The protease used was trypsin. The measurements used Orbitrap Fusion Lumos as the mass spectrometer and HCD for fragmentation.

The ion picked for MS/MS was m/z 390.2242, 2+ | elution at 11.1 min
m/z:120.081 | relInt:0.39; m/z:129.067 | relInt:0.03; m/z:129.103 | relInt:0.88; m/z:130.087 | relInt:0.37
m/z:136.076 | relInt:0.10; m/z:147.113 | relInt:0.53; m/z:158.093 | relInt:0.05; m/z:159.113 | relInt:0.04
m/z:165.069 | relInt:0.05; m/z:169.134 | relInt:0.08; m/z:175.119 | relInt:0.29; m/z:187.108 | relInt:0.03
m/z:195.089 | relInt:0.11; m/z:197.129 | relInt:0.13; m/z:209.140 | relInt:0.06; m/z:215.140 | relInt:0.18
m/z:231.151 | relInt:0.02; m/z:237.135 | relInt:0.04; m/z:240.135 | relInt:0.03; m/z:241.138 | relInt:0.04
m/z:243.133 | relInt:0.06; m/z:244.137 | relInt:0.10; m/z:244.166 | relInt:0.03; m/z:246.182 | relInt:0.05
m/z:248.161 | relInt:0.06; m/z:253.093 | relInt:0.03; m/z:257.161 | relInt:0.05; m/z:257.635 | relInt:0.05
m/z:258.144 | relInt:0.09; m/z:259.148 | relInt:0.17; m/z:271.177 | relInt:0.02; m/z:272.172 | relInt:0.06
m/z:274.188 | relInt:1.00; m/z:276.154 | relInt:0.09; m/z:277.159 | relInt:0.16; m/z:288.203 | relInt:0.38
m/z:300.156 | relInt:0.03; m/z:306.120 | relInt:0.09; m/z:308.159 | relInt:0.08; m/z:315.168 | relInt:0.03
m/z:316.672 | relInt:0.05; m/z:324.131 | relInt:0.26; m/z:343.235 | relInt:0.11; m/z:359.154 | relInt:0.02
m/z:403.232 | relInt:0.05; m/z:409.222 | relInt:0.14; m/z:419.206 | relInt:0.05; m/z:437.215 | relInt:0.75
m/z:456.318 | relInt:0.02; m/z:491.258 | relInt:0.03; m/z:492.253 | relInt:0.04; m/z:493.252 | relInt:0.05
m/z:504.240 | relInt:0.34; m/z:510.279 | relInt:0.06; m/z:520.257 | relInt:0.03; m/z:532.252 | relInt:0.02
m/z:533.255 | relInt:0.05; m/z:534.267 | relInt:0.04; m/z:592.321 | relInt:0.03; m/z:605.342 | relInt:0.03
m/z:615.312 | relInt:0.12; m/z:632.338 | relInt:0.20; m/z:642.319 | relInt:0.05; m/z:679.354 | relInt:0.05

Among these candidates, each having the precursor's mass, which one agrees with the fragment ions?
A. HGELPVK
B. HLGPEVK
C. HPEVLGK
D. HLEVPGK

It's A: HGELPVK.

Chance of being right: 99%
Fragment annotation:
y1-H2O	129.103
b4	437.215
y1	147.113
y1-NH3	130.087
b3	324.131
a4	409.222
y3	343.235
b2	195.089
b3-H2O	306.120
y2	246.182
b4-H2O	419.206
b5	534.267
GEL internal	300.156
y4	456.318